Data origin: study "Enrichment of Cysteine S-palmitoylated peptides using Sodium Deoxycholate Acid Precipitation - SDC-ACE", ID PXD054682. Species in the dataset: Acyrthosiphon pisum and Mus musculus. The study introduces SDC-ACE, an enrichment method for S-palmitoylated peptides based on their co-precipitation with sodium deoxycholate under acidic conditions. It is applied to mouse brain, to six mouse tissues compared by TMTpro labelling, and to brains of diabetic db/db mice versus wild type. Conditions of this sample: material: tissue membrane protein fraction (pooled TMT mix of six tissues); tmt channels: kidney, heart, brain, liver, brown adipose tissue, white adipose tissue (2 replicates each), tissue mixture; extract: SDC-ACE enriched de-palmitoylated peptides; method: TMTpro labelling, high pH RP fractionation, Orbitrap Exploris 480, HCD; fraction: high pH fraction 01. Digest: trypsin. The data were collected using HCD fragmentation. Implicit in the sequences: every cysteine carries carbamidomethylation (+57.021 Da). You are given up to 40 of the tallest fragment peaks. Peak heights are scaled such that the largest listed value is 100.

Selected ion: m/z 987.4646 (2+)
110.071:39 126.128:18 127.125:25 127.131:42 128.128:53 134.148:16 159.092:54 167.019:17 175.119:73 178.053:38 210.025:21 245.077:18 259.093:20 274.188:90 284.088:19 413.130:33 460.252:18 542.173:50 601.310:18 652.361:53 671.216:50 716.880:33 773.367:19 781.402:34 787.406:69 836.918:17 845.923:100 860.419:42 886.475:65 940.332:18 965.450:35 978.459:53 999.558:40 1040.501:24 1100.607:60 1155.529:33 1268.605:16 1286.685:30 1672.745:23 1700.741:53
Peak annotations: y1 +R = 175.12; y2 +V = 274.19; y4 +GE = 460.25; y11^2 = 652.36; y12^2 +E = 716.88; y13^2 +E = 781.40; y14^2 +E = 845.92; b3 +(pyro)-QGD = 284.09; b4 +E = 413.13; b5 +E = 542.17; b6 +E = 671.22; b15 = 1700.74; y7-NH3 = 787.41; y8-NH3 = 886.48; y9-NH3 = 999.56; y10-NH3 = 1100.61; y11-NH3 = 1286.69; y14-H2O^2 = 836.92; b8-H2O = 940.33; a15 = 1672.75; prec-H2O^2 = 978.46; int. DE = 245.08; int. EE = 259.09; immonium W = 159.09
Sequences that fit:
#1 (pyro)-QGDEEEWTIVSTRGEVR - 0.90
Molecular formula: C83H128N24O32; Calculated mass: 1972.9126 Da; Precursor mass error: +1.0 ppm; Intensity explained: 70%; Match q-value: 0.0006; Neutral mass: 1972.915 Da